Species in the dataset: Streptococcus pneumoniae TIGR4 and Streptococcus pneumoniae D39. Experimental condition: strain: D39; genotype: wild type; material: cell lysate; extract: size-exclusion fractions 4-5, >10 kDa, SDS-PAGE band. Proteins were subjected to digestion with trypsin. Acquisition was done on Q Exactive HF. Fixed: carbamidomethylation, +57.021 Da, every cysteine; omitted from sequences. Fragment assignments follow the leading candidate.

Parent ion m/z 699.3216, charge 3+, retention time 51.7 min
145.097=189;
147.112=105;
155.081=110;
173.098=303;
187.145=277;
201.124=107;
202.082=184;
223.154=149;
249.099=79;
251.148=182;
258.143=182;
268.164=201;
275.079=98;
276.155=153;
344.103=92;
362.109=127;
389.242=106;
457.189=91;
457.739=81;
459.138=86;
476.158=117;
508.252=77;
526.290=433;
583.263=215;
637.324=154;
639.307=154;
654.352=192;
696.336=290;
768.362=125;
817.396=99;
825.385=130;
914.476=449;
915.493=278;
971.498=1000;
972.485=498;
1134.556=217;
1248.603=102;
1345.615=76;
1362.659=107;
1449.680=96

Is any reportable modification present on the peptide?
None.

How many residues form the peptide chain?
18 amino acid residues.

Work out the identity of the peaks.
y1 (147.11); y2 (276.16); y3 (389.24); y4 (526.29); y5 (654.35); y7 (914.48); y7(2+) (457.74); y8 (971.50); y9 (1134.56); y10 (1248.60); y11 (1362.66); y12 (1449.68); y2-H2O (258.14); y5-NH3 (637.32); y11-NH3 (1345.62); b2-H2O (155.08); b3-H2O (268.16); a2 (145.10); IS internal (201.12); SN internal (202.08); HI-CO internal (223.15); HI internal (251.15); NC internal (275.08); NCSN internal (476.16); QHIE internal (508.25)

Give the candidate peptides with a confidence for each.
ATISNCSNNYGPYQHIEK
Reliability: secure

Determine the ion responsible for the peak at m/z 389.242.
The signal at m/z 389.242 is annotated y3: the last 3 residues (IEK), charge 1+.

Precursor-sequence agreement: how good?
theoretical_mz=699.3216; error=0.0 ppm.

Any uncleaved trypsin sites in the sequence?
Missed sites: 0.

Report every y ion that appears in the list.
y1, y2, y3, y4, y5, y7, y8, y9, y10, y11 and y12.